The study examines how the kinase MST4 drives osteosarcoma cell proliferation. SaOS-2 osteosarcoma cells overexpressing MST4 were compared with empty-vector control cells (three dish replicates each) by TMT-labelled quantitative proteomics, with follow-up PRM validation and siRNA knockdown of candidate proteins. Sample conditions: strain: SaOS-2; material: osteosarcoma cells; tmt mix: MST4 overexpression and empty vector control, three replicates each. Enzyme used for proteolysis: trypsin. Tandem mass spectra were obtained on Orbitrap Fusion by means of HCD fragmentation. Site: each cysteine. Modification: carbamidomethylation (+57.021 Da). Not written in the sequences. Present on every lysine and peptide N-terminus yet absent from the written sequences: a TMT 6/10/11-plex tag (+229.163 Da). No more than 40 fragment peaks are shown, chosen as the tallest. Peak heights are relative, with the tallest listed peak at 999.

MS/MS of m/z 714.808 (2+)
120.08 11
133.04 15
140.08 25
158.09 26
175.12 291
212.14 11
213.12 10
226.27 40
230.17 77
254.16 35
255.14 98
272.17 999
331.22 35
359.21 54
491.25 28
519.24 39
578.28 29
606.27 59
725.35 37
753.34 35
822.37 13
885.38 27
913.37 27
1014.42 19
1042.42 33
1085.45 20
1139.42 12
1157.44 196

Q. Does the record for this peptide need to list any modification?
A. No reportable modification.

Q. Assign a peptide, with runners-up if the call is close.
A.
  ECSFCEDPR: confident, 99%

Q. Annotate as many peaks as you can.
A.
- imm(F), 120.08
- imm(C(cam)), 133.04
- y1-NH3, 158.09
- y1, 175.12
- cleaved tag, 230.17
- y2-H2O, 254.16
- y2-NH3, 255.14
- y2, 272.17
- a1, 331.22
- b1, 359.21
- a2, 491.25
- b2, 519.24
- a3, 578.28
- b3, 606.27
- a4, 725.35
- b4, 753.34
- a5, 885.38
- b5, 913.37
- a6, 1014.42
- b6, 1042.42
- b7-H2O, 1139.42
- b7, 1157.44

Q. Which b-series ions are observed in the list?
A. b1, b2, b3, b4, b5, b6 and b7.

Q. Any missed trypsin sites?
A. No.

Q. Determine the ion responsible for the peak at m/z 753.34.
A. The ion b4 gives the peak at m/z 753.34; it corresponds to the first 4 residues (ECSF), charge 1+.

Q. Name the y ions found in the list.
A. y1 and y2.